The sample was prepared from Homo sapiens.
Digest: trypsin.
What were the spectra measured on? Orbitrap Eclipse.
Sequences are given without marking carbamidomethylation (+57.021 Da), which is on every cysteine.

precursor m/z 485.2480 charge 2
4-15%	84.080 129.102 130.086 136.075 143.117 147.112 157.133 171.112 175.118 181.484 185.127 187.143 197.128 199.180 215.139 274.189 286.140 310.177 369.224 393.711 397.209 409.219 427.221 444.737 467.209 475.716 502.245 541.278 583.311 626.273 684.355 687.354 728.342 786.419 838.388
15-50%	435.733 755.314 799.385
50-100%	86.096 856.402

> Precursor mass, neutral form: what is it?
968.481 Da = 2 × (m/z − 1.00728).

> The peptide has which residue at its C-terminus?
K, lysine.

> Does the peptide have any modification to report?
Negative.

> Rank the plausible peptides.
IGDTSVSYK
Confidence: very strong

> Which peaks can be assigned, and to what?
y8 = 856.40, immonium L/I = 86.10, y7 = 799.39, b2 = 171.11, y1-H2O = 129.10, y3 = 397.21, a2 = 143.12, y6 = 684.36, immonium Y = 136.08, y8-H2O = 838.39, y1 = 147.11, y5 = 583.31, y2 = 310.18, immonium K-NH3 = 84.08, b3 = 286.14, y1-NH3 = 130.09

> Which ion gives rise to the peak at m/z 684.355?
At m/z 684.355 the ion is y6, which denotes the last 6 residues (TSVSYK), charge 1+.

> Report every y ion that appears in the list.
y1, y2, y3, y5, y6, y7 and y8.

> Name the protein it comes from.
Lamin-B1 (LMNB1, P20700), residues 475 to 483.